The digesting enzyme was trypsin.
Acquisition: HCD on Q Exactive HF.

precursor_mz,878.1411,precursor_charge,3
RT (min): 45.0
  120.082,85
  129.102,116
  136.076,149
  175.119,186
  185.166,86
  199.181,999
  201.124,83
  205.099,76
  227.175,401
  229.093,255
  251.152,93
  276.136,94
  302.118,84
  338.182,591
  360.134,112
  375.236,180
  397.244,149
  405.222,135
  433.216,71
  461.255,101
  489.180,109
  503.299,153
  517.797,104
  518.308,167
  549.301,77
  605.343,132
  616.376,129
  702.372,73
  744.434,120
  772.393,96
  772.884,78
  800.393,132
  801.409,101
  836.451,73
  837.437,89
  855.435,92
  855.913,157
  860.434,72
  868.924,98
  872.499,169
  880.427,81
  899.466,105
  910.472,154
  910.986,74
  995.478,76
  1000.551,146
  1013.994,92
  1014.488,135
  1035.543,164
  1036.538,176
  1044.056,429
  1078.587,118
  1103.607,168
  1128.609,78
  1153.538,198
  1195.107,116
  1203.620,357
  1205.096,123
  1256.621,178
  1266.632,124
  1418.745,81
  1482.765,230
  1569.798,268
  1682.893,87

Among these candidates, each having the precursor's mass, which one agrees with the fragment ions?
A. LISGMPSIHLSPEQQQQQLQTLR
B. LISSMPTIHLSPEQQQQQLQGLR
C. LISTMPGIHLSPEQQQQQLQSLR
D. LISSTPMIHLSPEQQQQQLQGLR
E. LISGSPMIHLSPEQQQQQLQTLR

C. Ion types: b and y; matched: 3 for A, 3 for B, 15 for C, 3 for D and 3 for E.

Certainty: very high, 99%
Peak annotations: 175.119 y1, 199.181 a2, 201.124 int(IS), 227.175 b2, 251.152 int(IH), 338.182 int(HLS), 375.236 y3, 397.244 b4-H2O, 405.222 int(PGIH), 503.299 y4, 518.308 int(PGIHL), 605.343 int(PGIHLS), 616.376 y5, 744.434 y6, 872.499 y7, 910.472 y15^2, 1000.551 y8, 1035.543 y18-NH3^2, 1044.056 y18^2, 1128.609 y9, 1195.107 y21-NH3^2, 1203.620 y21^2, 1482.765 y12, 1569.798 y13, 1682.893 y14